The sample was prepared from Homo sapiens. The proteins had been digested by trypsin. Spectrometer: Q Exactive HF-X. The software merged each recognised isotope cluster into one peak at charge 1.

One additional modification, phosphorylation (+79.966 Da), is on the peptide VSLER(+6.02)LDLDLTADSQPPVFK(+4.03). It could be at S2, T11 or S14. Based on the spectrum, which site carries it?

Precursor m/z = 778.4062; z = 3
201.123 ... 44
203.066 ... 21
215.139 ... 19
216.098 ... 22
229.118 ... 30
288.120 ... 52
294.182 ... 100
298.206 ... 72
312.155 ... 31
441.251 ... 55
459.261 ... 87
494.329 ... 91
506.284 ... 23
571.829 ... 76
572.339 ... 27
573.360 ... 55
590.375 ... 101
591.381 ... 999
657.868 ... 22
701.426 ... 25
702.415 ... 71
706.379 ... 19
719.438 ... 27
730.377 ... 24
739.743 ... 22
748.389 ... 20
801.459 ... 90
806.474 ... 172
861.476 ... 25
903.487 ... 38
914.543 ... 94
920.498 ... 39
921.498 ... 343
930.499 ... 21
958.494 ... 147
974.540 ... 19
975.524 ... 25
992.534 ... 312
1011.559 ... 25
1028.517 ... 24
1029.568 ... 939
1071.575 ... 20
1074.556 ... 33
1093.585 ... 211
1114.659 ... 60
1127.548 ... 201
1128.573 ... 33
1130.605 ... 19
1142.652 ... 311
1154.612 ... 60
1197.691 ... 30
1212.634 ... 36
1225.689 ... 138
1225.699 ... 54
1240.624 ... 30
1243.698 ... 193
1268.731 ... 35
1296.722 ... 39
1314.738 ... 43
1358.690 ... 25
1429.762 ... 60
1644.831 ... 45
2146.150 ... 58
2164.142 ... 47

Agreement with y10 at 1093.585, b9 at 1127.548 and b10 at 1240.624 is found for S2 but not for T11. y8 at 921.498, y9 at 992.534 and y10 at 1093.585: consistent with S2, not with S14. VS(+79.97)LER(+6.02)LDLDLTADSQPPVFK(+4.03), modified at S2.

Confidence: 99%
Fragment annotation:
m/z 201.123: internal-LD-CO
m/z 203.066: internal-DS
m/z 215.139: internal-LT
m/z 216.098: internal-SQ
m/z 229.118: internal-LD
m/z 288.120: internal-TAD
m/z 294.182: internal-PPV
m/z 298.206: y2
m/z 441.251: internal-PPVF
m/z 494.329: y4
m/z 571.829: b10-H3PO4++
m/z 591.381: y5
m/z 657.868: b12-H3PO4++
m/z 702.415: y6-NH3
m/z 719.438: y6
m/z 801.459: b7-H3PO4
m/z 806.474: y7
m/z 903.487: y8-H2O
m/z 914.543: b8-H3PO4
m/z 921.498: y8
m/z 974.540: y9-H2O
m/z 975.524: y9-NH3
m/z 992.534: y9
m/z 1029.568: b9-H3PO4
m/z 1093.585: y10
m/z 1127.548: b9
m/z 1142.652: b10-H3PO4
m/z 1212.634: a10
m/z 1240.624: b10
m/z 1243.698: b11-H3PO4
m/z 1314.738: b12-H3PO4
m/z 1429.762: b13-H3PO4